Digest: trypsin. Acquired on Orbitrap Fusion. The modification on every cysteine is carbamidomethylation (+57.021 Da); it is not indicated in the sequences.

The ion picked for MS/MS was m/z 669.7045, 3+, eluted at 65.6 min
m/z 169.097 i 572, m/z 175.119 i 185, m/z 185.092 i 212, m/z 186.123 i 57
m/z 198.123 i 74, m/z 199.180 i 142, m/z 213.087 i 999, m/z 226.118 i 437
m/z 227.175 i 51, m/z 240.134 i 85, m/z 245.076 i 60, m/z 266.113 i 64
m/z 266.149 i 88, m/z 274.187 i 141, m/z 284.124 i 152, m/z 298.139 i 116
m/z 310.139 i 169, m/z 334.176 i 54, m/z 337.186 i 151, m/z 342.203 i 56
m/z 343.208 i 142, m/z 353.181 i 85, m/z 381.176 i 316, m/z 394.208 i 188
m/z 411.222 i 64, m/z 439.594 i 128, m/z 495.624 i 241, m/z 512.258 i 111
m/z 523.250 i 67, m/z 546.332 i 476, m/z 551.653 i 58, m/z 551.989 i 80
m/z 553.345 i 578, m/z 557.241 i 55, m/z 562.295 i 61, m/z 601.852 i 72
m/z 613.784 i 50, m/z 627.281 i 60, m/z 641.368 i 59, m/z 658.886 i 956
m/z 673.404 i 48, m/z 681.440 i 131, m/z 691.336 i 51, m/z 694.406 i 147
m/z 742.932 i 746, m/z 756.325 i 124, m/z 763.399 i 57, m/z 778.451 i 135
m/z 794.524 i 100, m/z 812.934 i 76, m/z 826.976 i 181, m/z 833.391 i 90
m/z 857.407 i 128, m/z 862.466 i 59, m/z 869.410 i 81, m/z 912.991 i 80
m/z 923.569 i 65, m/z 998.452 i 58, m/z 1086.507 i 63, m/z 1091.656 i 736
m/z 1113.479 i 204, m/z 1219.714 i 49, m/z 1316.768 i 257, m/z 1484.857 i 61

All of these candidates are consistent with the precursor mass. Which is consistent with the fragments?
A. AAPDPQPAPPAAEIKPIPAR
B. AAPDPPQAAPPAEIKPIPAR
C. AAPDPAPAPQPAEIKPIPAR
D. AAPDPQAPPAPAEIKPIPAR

AAPDPAPAPQPAEIKPIPAR, option C. b and y ions matched in the spectrum: 9 for A, 11 for B, 19 for C and 11 for D.

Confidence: near certain, 98%
Fragment annotation: 169.10 is int AP; 175.12 is y1; 185.09 is int PD-CO; 198.12 is int PQ-CO; 213.09 is int PD; 226.12 is int PQ; 240.13 is b3; 266.15 is int PAP; 284.12 is int APD; 298.14 is int PAE; 310.14 is int PDP; 337.19 is int PAPA; 343.21 is y3; 381.18 is int APDP; 394.21 is int PAPQ; 411.22 is int PAEI; 523.25 is b6; 546.33 is y10 2+; 553.35 is y5; 562.30 is int PAPAPQ; 601.85 is y11-NH3 2+; 658.89 is y12 2+; 681.44 is y6; 691.34 is b8; 694.41 is y13 2+; 742.93 is y14 2+; 778.45 is y15 2+; 794.52 is y7; 826.98 is y16 2+; 923.57 is y8; 1091.66 is y10; 1219.71 is y11; 1316.77 is y12; 1484.86 is y14